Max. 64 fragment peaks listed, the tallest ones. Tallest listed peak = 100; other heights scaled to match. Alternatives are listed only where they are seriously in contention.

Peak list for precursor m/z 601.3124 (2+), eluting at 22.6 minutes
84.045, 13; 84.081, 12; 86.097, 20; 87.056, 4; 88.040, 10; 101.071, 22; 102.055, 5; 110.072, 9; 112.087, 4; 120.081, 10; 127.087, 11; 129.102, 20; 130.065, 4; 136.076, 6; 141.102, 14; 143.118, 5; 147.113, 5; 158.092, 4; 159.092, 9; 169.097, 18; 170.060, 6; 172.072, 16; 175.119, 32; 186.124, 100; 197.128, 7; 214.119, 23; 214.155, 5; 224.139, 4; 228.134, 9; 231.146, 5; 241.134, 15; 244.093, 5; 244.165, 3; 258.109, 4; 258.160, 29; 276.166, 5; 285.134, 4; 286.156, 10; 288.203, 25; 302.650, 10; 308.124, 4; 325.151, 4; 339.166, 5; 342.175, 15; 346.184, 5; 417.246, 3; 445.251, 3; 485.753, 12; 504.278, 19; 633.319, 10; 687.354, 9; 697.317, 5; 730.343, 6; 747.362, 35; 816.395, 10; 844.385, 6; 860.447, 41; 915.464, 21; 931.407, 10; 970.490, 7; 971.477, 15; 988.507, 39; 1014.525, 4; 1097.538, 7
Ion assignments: y1 +R (175.119), y2 +I (288.203), y3 +E (417.246), y4 +S (504.278), y5 +E (633.319), y6 +N (747.362), y7 +L (860.447), y8 +Q (988.507), b2 +NV (214.119), b3 +Q (342.175), y1-NH3 (158.092), y6-NH3 (730.343), y8-H2O (970.490), y8-NH3 (971.477), y8-H2O++ (485.753), b3-NH3 (325.151), a1 (87.056), a2 (186.124), int VQ (228.134), int NE (244.093), immonium E-H2O (84.045), immonium L/I (86.097), immonium Q (101.071), immonium E (102.055), immonium R-NH3 (112.087)
Top candidate: NVQLNESEIR
Confidence in the match: secure
Modifications: none
Formula: C49H84N16O19
Calculated mass: 1200.6099 Da
Matched intensity: 58%
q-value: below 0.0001
Likely co-fragmented peptide: WVVENQVGNR (2+), giving b2 (286.156), y3 (346.184), y4 (445.251), y6 (687.354), y7 (816.395), y8 (915.464)

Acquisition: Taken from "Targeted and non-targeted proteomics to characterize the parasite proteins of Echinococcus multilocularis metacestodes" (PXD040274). The analysed material came from Echinococcus multilocularis. Sample conditions: material: metacestode vesicle tissue; method: nanoLC C18, Q Exactive, data-dependent label-free. For digestion, trypsin was used. The method of fragmentation was HCD.